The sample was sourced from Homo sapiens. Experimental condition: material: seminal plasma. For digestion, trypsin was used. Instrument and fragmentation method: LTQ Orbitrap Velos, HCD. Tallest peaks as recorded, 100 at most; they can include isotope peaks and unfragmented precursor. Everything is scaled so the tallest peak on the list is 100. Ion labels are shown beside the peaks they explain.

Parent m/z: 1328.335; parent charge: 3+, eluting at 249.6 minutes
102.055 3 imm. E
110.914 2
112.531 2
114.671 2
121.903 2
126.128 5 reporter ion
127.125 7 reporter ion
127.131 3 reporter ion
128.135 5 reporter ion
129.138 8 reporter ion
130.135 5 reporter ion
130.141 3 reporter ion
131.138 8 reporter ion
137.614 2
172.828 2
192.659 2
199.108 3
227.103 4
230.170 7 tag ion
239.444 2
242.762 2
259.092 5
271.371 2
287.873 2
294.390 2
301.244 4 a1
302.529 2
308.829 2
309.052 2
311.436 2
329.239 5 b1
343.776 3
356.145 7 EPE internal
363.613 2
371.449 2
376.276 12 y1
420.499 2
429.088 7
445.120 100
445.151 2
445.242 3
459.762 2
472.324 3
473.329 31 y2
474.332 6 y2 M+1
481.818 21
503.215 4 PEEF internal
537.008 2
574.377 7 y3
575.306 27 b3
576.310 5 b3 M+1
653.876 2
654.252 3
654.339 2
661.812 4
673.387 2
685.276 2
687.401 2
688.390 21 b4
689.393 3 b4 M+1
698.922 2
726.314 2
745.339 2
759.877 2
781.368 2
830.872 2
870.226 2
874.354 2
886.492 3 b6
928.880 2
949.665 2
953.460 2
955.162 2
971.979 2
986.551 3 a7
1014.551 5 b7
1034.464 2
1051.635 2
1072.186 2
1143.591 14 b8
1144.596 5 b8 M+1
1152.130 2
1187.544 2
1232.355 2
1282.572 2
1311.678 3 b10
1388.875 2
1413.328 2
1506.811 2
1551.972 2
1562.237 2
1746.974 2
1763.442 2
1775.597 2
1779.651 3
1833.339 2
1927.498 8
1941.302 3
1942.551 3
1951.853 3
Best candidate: [+229.1629]-VMDLPTQEPALGTTC[+57.0215]YASGWGSIEPEEFLTPK[+229.1629], 90%
PTMs: a TMT 6/10/11-plex tag on the N-terminus, carbamidomethylation on C15 and a TMT 6/10/11-plex tag on K32; Elemental formula: C173[13C]8H278N38[15N]2O56S2; Calculated mass: 3981.9786 Da; Share of listed intensity explained: 43%; Bond coverage: 10 of 31; Precursor neutral mass: 3981.983 Da